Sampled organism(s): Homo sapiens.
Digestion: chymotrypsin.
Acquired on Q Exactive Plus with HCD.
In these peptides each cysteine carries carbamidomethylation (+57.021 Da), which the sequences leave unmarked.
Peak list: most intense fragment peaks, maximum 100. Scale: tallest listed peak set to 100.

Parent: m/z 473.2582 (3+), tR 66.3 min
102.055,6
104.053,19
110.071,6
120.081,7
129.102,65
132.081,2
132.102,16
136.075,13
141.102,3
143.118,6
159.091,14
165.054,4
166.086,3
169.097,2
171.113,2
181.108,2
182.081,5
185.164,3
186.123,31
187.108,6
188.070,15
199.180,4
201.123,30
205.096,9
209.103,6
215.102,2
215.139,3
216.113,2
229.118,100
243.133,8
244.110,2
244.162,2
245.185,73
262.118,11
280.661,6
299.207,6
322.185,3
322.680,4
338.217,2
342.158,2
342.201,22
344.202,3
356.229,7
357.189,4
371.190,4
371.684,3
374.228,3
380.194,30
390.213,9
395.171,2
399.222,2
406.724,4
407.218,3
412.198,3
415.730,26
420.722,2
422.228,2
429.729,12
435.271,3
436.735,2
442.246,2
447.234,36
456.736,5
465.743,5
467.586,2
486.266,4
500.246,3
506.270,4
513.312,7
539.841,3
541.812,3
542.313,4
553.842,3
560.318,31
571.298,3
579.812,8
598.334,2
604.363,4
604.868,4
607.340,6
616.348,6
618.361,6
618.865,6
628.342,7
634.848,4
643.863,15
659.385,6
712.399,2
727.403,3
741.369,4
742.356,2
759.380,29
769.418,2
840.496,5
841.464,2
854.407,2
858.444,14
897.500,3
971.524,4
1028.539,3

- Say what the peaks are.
  205.096 [y1], 262.118 [y2], 390.213 [y3], 447.234 [y4], 560.318 [y5], 280.661 [y5++], 659.385 [y6], 579.812 [y10++], 643.863 [y11++], 322.680 [b5++], 759.380 [b6], 380.194 [b6++], 858.444 [b7], 429.729 [b7++], 971.524 [b8], 486.266 [b8++], 607.340 [b11++], 244.110 [y2-H2O], 571.298 [y10-NH3++], 741.369 [b6-H2O], 742.356 [b6-NH3], 371.190 [b6-H2O++], 371.684 [b6-NH3++], 420.722 [b7-H2O++], 506.270 [b9-NH3++], 598.334 [b11-H2O++], 467.586 [parent-NH3+++], 299.207 [internal-LGK], 356.229 [internal-LGKG], 500.246 [internal-RVED], 513.312 [internal-KRVE], 102.055 [E immonium], 104.053 [M immonium], 159.091 [W immonium]

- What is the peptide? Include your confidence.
  MKRVEDVLGKGW 99%

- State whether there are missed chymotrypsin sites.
  1 (after L8).